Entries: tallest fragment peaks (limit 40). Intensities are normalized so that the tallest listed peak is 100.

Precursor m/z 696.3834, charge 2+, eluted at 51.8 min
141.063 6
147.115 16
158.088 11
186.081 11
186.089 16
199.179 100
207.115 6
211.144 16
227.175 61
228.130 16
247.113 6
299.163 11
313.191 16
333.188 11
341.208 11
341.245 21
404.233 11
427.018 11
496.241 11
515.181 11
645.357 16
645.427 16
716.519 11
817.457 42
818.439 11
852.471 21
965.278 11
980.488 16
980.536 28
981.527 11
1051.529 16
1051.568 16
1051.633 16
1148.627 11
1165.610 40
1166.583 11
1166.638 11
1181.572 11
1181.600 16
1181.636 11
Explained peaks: y1 +K = 147.115, y2 +W = 333.188, y3 +A = 404.233, y5 +LQ = 645.357, y7 +TA = 817.457, y8 +Y = 980.536, y9 +A = 1051.568, y10 +N = 1165.610, b2 +IL = 227.175, b3 +N = 341.208, a2 = 199.179, internal NA = 186.089, internal ALQ = 313.191, y8 isotope = 981.527
First choice: ILNAYTALQAWK
Confidence in the match: probable
Calculated mass: 1390.7609 Da; Stretches of unproven order: T6-A7, L8-Q9

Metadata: The analysed material came from Vitis vinifera. Recorded for this sample: material: leaf apoplastic fluid; extract: apoplastic proteins, methanol/ammonium acetate precipitated, in-gel trypsin digest. Protease: trypsin. Measurements were performed with TripleTOF 6600 as the instrument.